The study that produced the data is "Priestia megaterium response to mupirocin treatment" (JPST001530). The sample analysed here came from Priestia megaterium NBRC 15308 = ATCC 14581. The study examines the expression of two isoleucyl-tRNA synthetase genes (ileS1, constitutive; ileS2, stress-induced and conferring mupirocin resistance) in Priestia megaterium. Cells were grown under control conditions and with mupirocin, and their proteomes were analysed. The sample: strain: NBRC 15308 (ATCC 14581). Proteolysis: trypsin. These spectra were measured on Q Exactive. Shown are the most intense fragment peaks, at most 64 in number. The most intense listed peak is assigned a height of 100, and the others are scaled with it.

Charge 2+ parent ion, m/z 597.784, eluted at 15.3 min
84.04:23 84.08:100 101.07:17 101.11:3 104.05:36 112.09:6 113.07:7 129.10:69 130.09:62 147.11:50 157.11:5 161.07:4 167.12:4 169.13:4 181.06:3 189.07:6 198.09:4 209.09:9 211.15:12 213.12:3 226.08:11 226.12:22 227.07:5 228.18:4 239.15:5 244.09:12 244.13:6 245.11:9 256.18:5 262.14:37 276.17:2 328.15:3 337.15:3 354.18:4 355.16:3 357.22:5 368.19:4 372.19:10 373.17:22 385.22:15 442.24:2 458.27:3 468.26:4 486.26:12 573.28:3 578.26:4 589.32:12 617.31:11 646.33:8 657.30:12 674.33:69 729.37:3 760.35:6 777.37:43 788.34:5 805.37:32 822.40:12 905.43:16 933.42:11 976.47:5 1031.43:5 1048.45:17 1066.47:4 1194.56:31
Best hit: RVETMGMQDK (secure)
Elemental formula: C47H83N15O17S2
Bond coverage: 8 of 9
From protein: Transcription termination/antitermination protein NusG (nusG, A0A0B6ASN2)
Order not shown by the fragments: R1-V2
Peaks accounted for:
Imm-K-NH3	84.08
b6	674.33
y1-H2O	129.10
y1-NH3	130.09
y1	147.11
a7	777.37
y2	262.14
Imm-M	104.05
b7	805.37
prec	1194.56
Imm-E-H2O	84.04
y3-NH3	373.17
b9	1048.45
Imm-Q	101.07
a8	905.43
b3	385.22
b6-NH3	657.30
internal QD	244.09
b4	486.26
b5	617.31
b8	933.42
y3-H2O	372.19
y2-NH3	245.11
a6	646.33
y2-H2O	244.13
Imm-R-NH3	112.09
internal MG	189.07
b2-NH3	239.15
a3	357.22
b9-NH3	1031.43
b2	256.18
b7-NH3	788.34
b3-NH3	368.19
a2	228.18
internal MG-CO	161.07
b4-H2O	468.26
y5	578.26
Imm-K	101.11
a4	458.27